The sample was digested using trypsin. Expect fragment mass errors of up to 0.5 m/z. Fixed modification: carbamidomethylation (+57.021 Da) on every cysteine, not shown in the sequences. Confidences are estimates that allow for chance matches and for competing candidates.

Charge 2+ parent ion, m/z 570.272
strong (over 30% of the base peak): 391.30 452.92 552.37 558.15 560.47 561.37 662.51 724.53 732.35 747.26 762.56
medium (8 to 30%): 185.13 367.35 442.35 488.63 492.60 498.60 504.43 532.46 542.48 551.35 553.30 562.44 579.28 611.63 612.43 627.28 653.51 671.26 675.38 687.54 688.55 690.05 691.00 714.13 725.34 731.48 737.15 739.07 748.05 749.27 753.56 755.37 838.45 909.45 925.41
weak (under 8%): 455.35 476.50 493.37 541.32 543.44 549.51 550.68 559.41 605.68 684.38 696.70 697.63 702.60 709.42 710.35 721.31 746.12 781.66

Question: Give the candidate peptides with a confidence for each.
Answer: DDANYGLPFK, high, 99%

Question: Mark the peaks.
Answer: [(391.30, "y3"), (732.35, "b7-NH3"), (724.53, "y6"), (838.45, "y7"), (909.45, "y8"), (579.28, "b5"), (504.43, "y4"), (725.34, "y6 isotope"), (455.35, "y8 2+"), (721.31, "a7")]

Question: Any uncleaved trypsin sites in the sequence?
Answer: No.

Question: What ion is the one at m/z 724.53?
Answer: m/z 724.53 corresponds to y6, i.e. the last 6 residues (YGLPFK), charge 1+.